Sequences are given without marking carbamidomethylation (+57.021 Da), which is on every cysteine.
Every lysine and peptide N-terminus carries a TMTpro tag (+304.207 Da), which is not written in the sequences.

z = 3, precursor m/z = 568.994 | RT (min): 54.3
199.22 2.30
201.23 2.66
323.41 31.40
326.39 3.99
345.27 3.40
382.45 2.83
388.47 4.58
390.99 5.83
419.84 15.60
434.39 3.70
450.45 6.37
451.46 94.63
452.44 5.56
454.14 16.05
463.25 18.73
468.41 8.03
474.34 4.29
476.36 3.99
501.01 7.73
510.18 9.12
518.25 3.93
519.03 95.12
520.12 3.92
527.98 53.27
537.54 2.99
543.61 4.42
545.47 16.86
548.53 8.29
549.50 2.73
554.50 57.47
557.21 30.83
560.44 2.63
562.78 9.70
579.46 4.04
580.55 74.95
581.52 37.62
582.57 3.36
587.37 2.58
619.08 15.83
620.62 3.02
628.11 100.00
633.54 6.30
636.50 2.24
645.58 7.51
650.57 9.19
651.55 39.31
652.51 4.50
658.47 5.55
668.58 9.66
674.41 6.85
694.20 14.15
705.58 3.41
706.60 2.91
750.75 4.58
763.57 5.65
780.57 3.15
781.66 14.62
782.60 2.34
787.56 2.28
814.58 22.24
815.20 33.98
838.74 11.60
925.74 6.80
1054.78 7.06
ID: YISIGSEAEK - 0.99
Formula: C64[13C]14H127N13[15N]4O24 | Share of listed intensity explained: 58% | Cleavages seen: 8 of 9 | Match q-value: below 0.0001 | Protein match: Leucyl-cystinyl aminopeptidase (LNPEP, Q9UIQ6) | Precursor neutral mass: 1703.960 Da
Peak assignments:
  451.46 y1
  580.55 y2
  651.55 y3
  326.39 y3^2+
  780.57 y4
  468.41 b1
  668.58 b3
  781.66 b4
  838.74 b5
  419.84 b5^2+
  925.74 b6
  1054.78 b7
  527.98 b7^2+
  628.11 b9^2+
  633.54 y3-18
  650.57 b3-18
  519.03 b7-18^2+
  619.08 b9-18^2+
  452.44 y1 isotope
  652.51 y3 isotope
  782.60 b4 isotope

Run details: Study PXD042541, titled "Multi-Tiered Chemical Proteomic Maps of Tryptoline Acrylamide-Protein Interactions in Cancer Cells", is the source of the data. Taxonomy: Homo sapiens. Recorded for this sample: strain: Ramos; material: cells. Cleaved with trypsin. Fragmentation was carried out by CID. Fragments were measured at unit resolution, so match them within 0.5 m/z.